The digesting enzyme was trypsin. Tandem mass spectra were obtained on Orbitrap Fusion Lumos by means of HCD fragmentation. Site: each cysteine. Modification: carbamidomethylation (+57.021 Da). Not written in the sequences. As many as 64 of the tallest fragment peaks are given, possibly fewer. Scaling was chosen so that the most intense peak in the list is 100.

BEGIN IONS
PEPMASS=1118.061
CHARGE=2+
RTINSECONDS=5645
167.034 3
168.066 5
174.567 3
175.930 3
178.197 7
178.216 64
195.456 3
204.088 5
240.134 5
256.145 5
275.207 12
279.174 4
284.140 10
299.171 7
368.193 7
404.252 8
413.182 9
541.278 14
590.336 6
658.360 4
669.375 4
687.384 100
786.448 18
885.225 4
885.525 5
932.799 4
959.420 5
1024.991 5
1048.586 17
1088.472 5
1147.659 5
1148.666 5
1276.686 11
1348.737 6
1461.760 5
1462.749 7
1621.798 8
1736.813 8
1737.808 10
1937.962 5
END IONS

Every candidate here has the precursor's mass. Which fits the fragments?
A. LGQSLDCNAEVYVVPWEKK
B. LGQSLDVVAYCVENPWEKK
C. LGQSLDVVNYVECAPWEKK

Select A (LGQSLDCNAEVYVVPWEKK).

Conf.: 99%
Marked peaks: y2 +KK at 275.21, y3 +E at 404.25, y4 +W at 590.34, y5 +P at 687.38, y6 +V at 786.45, y7 +V at 885.53, y8 +Y at 1048.59, y9 +V at 1147.66, y10 +E at 1276.69, y12 +NA at 1461.76, y13 +C at 1621.80, y14 +D at 1736.81, b3 +LGQ at 299.17, b9 at 959.42, b10 +E at 1088.47, y5-H2O at 669.38, b4-H2O at 368.19, internal PW-CO at 256.15, internal PW at 284.14, internal PWE at 413.18, internal PWEK at 541.28, y9 13C at 1148.67, y14 13C at 1737.81